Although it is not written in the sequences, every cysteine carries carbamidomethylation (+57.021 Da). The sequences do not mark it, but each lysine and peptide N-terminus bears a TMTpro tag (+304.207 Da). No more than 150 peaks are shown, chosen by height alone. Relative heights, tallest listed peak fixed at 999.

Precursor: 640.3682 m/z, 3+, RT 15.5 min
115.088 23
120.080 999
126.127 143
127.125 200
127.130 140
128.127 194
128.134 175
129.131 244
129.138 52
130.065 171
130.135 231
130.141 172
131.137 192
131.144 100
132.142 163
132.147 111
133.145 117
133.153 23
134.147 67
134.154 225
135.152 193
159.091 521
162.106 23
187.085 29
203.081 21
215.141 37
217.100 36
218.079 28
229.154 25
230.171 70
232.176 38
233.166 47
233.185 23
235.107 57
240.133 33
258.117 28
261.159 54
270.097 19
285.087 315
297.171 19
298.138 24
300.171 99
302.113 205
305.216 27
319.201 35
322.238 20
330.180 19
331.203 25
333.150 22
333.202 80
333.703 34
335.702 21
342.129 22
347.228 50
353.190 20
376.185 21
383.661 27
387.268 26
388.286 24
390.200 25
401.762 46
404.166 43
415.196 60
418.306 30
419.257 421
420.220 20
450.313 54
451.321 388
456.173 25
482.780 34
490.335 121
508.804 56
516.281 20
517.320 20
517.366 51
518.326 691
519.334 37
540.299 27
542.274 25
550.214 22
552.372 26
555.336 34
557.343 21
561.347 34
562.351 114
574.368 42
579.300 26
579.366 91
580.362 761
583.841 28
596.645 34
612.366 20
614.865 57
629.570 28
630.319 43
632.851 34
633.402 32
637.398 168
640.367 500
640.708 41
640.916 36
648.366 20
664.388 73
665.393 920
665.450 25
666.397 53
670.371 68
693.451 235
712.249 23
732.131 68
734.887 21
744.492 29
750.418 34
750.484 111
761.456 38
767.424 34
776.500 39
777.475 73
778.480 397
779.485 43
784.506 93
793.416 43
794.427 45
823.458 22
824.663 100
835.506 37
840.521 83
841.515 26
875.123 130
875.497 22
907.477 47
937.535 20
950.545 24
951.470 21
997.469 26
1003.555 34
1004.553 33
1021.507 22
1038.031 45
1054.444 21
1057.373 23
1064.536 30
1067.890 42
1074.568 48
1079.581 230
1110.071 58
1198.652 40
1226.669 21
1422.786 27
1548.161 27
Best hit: NVFIWDFIEK (confidence 0.80); alternatively NVFIWDFLEK (confidence 0.15)
Precursor neutral mass: 1918.083 Da
Marked peaks (top candidate): 451.321: y1; 580.362: y2; 693.451: y3; 347.228: y3++; 840.521: y4; 419.257: b1; 518.326: b2; 665.393: b3; 778.480: b4; 1079.581: b6; 1226.669: b7; 562.351: y2-H2O; 937.535: y5-H2O; 648.366: b3-NH3; 761.456: b4-NH3; 490.335: a2; 637.398: a3; 750.484: a4; 1198.652: a7; 640.367: parent+++; 233.166: int FI-CO; 261.159: int FI; 300.171: int IW; 302.113: int WD; 376.185: int DFI; 390.200: int FIE; 415.196: int IWD; 120.080: immonium F; 159.091: immonium W; 305.216: cleaved tag; 126.127: reporter; 127.125: reporter; 127.130: reporter; 128.127: reporter; 128.134: reporter; 129.131: reporter; 129.138: reporter; 130.135: reporter; 130.141: reporter; 131.137: reporter; 131.144: reporter; 132.142: reporter; 132.147: reporter; 133.145: reporter; 133.153: reporter; 134.147: reporter; 134.154: reporter; 135.152: reporter; 519.334: b2 13C; 666.397: b3 13C; 779.485: b4 13C

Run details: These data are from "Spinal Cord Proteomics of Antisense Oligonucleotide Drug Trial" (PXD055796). The sample originates from Homo sapiens. Post-mortem spinal cord tissue from C9orf72 ALS patients treated with the antisense oligonucleotide BIIB078, untreated C9orf72 ALS cases and controls was profiled by global proteomics to assess target engagement and proteome changes. Samples were TMT-multiplexed in two batches, each fractionated offline by high-pH reversed-phase chromatography. Urea lysis, LysC/trypsin digestion, HLB desalting, TMT labelling with a pooled internal standard per batch, high-pH reversed-phase offline fractionation, nano C18 180-min gradient, data-dependent HCD MS/MS on Orbitrap Astral. Sample details: run type: fraction series; material: spinal cord tissue; extract: high-pH reversed-phase peptide fraction; fraction: 28. The protein sample was treated with trypsin for digestion. Setup: Orbitrap Astral, HCD.